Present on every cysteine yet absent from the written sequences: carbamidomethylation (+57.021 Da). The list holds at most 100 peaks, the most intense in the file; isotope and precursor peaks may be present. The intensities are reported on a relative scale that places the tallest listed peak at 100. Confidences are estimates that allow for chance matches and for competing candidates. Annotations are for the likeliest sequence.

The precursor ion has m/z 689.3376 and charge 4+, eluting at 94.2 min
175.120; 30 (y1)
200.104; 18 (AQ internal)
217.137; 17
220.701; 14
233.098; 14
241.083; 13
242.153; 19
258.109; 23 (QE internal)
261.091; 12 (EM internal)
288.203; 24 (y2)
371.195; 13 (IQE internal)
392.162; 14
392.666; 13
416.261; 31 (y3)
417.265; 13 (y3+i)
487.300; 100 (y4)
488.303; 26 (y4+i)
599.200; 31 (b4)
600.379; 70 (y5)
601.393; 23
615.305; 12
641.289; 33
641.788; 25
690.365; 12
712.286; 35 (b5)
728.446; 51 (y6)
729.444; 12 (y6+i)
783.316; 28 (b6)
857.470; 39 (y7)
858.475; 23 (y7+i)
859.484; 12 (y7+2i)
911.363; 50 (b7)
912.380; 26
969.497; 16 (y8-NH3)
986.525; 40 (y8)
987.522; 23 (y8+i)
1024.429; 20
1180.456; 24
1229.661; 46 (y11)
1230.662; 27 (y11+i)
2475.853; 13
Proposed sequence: YCM(+15.99)QLAQIQEMIGSVEEQLAQLR, probability 99%
Molecular formula: C116H192N32O39S3; Theoretical neutral mass: 2753.3187 Da; Matched intensity: 73%; Bond coverage: 13 of 22; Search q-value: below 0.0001; Residues the ladder does not order: Y1-Q4, I8-I12, G13-V15

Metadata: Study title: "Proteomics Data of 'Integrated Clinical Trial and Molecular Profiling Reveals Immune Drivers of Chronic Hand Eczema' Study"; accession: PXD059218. The sample was prepared from Homo sapiens. The sample: material: skin. Peptides were generated by digestion with trypsin. Run on Orbitrap Exploris 480, fragmented with HCD.